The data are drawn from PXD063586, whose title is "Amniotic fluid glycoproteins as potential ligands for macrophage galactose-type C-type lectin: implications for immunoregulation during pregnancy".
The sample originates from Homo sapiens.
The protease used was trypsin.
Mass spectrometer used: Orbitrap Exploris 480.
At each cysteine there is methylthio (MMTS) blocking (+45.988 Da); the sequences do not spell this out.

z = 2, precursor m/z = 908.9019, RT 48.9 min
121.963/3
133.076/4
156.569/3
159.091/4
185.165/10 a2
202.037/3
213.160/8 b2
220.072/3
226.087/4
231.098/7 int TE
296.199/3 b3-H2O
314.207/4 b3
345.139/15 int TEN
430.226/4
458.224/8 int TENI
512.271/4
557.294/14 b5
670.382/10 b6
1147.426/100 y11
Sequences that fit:
  IVTENIPCGTTGTTCSK (confidence 90%)
Mods: only the fixed ones; Theoretical neutral mass: 1815.7875 Da; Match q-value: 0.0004; Protein match: Mucin-5B (MUC5B, Q9HC84); Location: 937-953; Protein's organism: Homo sapiens